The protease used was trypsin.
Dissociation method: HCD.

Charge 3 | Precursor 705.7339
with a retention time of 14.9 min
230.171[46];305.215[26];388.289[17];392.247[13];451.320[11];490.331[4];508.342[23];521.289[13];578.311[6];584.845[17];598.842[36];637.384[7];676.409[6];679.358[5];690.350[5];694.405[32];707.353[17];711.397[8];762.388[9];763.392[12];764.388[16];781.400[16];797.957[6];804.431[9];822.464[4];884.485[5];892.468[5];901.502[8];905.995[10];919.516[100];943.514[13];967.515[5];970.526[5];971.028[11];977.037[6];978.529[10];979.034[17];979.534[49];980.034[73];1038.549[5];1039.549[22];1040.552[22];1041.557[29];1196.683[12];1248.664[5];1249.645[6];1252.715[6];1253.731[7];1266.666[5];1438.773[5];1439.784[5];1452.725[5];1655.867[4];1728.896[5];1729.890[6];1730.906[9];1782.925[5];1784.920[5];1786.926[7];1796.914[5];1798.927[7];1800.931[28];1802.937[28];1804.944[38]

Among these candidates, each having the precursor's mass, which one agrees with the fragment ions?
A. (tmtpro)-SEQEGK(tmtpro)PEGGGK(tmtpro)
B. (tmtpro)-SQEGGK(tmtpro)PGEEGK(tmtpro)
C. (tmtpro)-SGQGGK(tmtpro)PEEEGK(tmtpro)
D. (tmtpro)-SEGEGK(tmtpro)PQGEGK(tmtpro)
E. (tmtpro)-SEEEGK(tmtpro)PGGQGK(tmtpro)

Candidate D: (tmtpro)-SEGEGK(tmtpro)PQGEGK(tmtpro). Tally of matched b and y ions: 6 for A, 6 for B, 5 for C, 16 for D and 6 for E.

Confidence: confident
Peaks accounted for: y1 +K(tmtpro) = 451.320, y2 +G = 508.342, y3 +E = 637.384, y4 +G = 694.405, y5 +Q = 822.464, y6 +P = 919.516, y7++ +K(tmtpro) = 676.409, y10++ +GEG = 797.957, b1 +(tmtpro)-S = 392.247, b2 +E = 521.289, b3 +G = 578.311, b4 +E = 707.353, b6 +GK(tmtpro) = 1196.683, b6++ = 598.842, b8++ +PQ = 711.397, b10++ +GE = 804.431, y2-H2O = 490.331, y6-H2O = 901.502, a4 = 679.358, tag ion = 305.215